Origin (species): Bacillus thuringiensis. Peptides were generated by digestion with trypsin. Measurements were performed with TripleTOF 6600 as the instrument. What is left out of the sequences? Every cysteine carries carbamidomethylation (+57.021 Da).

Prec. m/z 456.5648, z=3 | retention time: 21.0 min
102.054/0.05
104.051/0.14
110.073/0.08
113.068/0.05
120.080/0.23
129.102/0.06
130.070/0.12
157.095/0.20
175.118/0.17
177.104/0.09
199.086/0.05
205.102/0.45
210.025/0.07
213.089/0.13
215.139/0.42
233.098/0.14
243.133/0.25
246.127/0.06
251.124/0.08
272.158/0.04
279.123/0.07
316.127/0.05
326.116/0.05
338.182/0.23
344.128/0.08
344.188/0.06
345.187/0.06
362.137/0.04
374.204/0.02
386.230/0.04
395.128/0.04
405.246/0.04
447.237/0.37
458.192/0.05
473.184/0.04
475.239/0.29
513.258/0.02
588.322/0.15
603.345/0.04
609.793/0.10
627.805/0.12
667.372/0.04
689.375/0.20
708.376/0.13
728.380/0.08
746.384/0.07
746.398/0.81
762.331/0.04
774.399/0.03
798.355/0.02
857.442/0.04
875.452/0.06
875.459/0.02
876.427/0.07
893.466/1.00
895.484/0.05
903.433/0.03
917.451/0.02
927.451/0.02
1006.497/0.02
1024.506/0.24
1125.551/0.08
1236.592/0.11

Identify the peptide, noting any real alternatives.
IETMFGTIHYR (confident)

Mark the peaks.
{"y1": 175.118, "y2": 338.182, "y3": 475.239, "y4": 588.322, "y5": 689.375, "y5(2+)": 345.187, "y6": 746.398, "y7": 893.466, "y7(2+)": 447.237, "y8": 1024.506, "y9": 1125.551, "y10(2+)": 627.805, "b2": 243.133, "b3": 344.188, "y6-H2O": 728.380, "y7-H2O": 875.452, "y7-NH3": 876.427, "y8-H2O": 1006.497, "y10-H2O": 1236.592, "a2": 215.139, "int TM-CO": 205.102, "int TM": 233.098, "int ETM-H2O": 344.128, "int ETM": 362.137, "immonium E": 102.054, "immonium M": 104.051, "immonium H": 110.073, "immonium F": 120.080}

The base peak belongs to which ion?
The peak at m/z 893.466 comes from y7, that is, the last 7 residues (FGTIHYR), charge 1+.

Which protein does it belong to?
Dioxygenase (BTGOE4_02280, A0A9X5NCS6), residues 134 to 144 (shared; other genes: 10).

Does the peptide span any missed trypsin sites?
No missed sites.

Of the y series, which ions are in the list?
y1, y2, y3, y4, y5, y6, y7, y8, y9 and y10.